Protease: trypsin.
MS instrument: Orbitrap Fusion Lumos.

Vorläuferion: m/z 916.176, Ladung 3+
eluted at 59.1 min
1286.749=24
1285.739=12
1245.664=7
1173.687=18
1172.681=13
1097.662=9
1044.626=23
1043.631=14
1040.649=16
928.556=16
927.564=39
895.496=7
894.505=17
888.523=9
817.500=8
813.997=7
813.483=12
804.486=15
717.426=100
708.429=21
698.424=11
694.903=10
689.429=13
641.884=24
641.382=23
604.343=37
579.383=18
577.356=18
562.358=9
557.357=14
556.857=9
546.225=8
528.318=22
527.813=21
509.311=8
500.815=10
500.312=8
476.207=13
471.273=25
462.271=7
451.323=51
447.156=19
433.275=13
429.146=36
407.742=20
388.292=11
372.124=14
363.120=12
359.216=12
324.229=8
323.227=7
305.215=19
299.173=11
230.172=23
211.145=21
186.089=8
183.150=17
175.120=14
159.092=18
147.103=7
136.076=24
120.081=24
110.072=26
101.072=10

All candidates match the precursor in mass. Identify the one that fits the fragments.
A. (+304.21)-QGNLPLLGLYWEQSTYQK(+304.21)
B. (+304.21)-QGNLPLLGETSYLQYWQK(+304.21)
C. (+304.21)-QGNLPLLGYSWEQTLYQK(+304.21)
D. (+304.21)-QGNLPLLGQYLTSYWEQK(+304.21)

D = (+304.21)-QGNLPLLGQYLTSYWEQK(+304.21). The number of matched b and y ions is 8 for A, 8 for B, 8 for C and 10 for D.

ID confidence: 99%
Peak identities:
- 101.072: Imm-Q
- 136.076: Imm-Y
- 159.092: Imm-W
- 299.173: int LGQ
- 305.215: whole tag
- 324.229: int LPL
- 433.275: b1
- 451.323: y1
- 509.311: int PLLGQ
- 562.358: y2-NH3
- 579.383: y2
- 604.343: b3
- 689.429: a4
- 708.429: y3
- 717.426: b4
- 894.505: y4
- 927.564: b6
- 1040.649: b7
- 1097.662: b8